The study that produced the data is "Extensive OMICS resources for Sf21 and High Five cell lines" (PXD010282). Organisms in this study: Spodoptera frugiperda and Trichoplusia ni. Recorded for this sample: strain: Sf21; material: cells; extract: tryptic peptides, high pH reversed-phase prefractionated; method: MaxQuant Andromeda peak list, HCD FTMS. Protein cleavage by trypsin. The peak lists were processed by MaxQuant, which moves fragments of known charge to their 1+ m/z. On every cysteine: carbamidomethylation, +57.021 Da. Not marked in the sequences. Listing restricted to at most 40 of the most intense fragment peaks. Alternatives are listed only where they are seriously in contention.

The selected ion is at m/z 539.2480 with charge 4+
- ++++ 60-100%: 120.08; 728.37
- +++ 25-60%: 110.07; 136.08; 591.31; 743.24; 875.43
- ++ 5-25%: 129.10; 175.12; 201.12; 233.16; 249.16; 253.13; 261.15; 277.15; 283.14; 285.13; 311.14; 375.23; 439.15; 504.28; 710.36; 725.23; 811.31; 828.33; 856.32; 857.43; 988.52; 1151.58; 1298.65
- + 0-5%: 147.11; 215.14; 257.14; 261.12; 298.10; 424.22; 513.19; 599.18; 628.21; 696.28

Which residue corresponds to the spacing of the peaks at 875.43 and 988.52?
Measured gap 113.09 versus residue mass 113.08: a match to leucine or isoleucine (L/I).

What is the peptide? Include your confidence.
GSCHADDLFYLFHSEISR
Conf.: 99%

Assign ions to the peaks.
immonium H = 110.07, immonium F = 120.08, immonium Y = 136.08, y1 = 175.12, internal IS = 201.12, internal YL-28 = 249.16, internal FH-28 = 257.14, internal YL = 277.15, internal FY-28 = 283.14, internal FH = 285.13, internal CH = 298.10, internal FY = 311.14, y3 = 375.23, internal LFY = 424.22, internal HADD = 439.15, y4 = 504.28, b5 = 513.19, y5 = 591.31, b6 = 628.21, y6-18 = 710.36, b7-18 = 725.23, y6 = 728.37, b7 = 743.24, a8 = 828.33, b8 = 856.32, y7-18 = 857.43, y7 = 875.43, y8 = 988.52, y9 = 1151.58, y10 = 1298.65

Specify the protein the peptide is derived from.
Carboxylic ester hydrolase (A0A5Q0TZ20, Spodoptera frugiperda), residues 461 to 478 (shared; other genes: 2).

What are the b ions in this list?
b5, b6, b7 and b8.

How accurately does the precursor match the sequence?
The m/z calculates to 539.2482, so the error is -0.3 ppm.